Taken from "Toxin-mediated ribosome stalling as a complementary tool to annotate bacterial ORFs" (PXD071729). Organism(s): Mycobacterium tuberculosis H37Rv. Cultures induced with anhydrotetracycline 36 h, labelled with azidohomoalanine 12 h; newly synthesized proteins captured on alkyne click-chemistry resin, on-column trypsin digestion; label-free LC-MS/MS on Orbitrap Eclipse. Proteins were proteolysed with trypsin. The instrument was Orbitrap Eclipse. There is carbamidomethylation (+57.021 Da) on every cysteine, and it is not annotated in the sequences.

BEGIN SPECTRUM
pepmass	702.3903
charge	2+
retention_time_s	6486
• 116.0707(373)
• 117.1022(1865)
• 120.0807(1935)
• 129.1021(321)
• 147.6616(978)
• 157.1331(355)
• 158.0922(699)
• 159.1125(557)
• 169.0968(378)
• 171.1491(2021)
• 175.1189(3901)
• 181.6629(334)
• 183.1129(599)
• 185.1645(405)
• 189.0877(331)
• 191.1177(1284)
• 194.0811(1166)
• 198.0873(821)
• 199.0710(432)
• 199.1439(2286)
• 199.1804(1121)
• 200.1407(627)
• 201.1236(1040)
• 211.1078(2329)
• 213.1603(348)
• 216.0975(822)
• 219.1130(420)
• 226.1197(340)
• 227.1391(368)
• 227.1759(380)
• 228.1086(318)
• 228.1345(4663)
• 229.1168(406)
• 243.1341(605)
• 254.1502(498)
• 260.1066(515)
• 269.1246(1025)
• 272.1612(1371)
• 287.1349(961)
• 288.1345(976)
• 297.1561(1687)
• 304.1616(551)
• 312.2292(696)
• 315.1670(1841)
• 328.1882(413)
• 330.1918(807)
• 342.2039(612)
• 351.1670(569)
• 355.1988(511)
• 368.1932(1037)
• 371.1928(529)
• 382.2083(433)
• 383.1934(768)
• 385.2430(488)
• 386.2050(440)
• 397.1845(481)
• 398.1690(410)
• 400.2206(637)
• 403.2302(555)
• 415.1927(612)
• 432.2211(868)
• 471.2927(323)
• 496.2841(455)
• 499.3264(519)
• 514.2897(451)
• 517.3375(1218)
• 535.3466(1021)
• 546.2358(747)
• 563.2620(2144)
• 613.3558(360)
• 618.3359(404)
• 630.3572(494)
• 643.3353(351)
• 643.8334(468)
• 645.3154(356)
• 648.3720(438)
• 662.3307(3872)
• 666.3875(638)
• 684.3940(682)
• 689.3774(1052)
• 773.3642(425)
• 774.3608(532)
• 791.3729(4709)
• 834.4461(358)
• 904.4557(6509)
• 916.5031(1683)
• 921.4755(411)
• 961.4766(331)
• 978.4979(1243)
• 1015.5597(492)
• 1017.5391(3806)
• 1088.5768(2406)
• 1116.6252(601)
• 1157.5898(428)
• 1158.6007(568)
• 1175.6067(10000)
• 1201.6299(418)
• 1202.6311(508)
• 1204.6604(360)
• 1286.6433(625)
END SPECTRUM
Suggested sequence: STVTVNLAAAMAVR (90%)
Chemical formula: C59H106N18O19S; Calculated mass: 1402.7602 Da; Precursor mass error: +4.1 ppm; Intensity explained: 9%; Cleavages seen: 7 of 13; Protein match: Iron-sulfur cluster carrier protein (mrp, P9WJN7); Location: 132-145; Protein's organism: Mycobacterium tuberculosis; Measured neutral mass: 1402.766 Da
Ions assigned:
- y1-NH3, 158.0922
- y1, 175.1189
- b2, 189.0877
- b4-H2O, 371.1928
- y6, 618.3359
- y7, 689.3774
- y9, 916.5031
- y10, 1015.5597
- y11, 1116.6252
Likely also present: VQSALLEVMQER, charge 2, m/z 701.87; its peaks: b2 228.1345, y2 304.1616, b3 315.1670, b4 386.2050, y3 432.2211, y4 563.2620, y5 662.3307, y6 791.3729, y7 904.4557, y8 1017.5391, y9 1088.5768, y10 1175.6067